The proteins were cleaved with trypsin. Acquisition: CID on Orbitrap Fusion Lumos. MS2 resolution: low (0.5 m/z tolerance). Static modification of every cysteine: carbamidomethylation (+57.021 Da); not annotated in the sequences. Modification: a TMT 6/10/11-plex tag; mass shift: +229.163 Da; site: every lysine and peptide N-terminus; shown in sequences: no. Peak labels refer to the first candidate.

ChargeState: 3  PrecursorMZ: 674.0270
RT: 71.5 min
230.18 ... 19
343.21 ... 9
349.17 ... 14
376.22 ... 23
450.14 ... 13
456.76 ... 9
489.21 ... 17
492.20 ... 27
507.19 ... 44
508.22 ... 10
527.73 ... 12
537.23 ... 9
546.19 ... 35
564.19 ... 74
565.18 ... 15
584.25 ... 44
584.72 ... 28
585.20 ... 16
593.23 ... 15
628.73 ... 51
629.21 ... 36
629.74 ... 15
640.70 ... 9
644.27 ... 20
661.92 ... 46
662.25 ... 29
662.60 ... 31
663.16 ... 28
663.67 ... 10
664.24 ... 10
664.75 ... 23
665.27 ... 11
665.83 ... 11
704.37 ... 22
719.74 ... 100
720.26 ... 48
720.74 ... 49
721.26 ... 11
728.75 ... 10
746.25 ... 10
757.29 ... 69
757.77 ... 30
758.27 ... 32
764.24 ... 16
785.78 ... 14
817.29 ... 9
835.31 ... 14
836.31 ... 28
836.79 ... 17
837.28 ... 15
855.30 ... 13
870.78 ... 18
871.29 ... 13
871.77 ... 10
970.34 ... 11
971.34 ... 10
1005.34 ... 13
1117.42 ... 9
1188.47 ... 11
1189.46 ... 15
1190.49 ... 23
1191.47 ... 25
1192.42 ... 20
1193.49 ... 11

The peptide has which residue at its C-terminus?
Arginine (R)

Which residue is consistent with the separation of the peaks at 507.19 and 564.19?
Observed 57.00, residue mass 57.02, matched to glycine (G).

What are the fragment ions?
349.17 y3; 450.14 y4; 489.21 y5-H2O; 507.19 y5; 508.22 y5 M+1; 527.73 b9-H2O²⁺; 564.19 y6; 565.18 y6 M+1; 584.25 b10-H2O²⁺; 593.23 b10²⁺; 628.73 b11²⁺; 629.21 b4; 719.74 b13-H2O²⁺; 728.75 b13²⁺; 746.25 y8-H2O; 757.29 b14²⁺; 764.24 y8; 785.78 b15²⁺; 835.31 y9; 836.31 b16²⁺; 1191.47 y13; 1192.42 y13 M+1

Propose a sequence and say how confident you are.
NMPGLSAATLASLGGTSSR (99%)

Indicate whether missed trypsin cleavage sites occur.
Missed sites: 0.

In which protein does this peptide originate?
Leucine-rich repeat flightless-interacting protein 1 (LRRFIP1, Q32MZ4, Homo sapiens), residues 99 to 117.

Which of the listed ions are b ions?
b4, b10, b11, b13, b14, b15 and b16.